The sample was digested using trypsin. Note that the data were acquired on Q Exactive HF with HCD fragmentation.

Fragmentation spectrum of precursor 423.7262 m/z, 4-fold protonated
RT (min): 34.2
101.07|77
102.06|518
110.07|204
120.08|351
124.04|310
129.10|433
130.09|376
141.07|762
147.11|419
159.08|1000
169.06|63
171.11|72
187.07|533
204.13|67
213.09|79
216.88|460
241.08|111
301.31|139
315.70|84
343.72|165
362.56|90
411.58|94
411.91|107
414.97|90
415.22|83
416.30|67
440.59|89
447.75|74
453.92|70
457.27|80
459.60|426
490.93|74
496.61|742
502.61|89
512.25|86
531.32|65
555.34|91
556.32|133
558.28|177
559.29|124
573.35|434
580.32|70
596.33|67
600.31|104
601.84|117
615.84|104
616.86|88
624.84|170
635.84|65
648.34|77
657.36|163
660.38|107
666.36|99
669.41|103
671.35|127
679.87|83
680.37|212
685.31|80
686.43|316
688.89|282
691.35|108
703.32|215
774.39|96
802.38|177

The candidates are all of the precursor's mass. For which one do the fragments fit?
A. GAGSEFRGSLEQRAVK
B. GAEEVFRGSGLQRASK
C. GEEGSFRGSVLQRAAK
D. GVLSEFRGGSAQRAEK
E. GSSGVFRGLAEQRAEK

Choice C, GEEGSFRGSVLQRAAK. Ion types: b and y; matched: 1 for A, 1 for B, 12 for C, 1 for D and 2 for E.

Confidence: very high
Labelled peaks: Imm-Q 101.07, Imm-E 102.06, Imm-F 120.08, y1-H2O 129.10, y1-NH3 130.09, y1 147.11, a2 159.08, b2-H2O 169.06, b2 187.07, y6++ 343.72, y10+++ 362.56, y11+++ 411.58, y11+++ isotope 411.91, y12+++ 440.59, y13+++ 459.60, y14+++ 502.61, y5-NH3 556.32, y5 573.35, y12++ 660.38, y6-NH3 669.41, y6 686.43, y13++ 688.89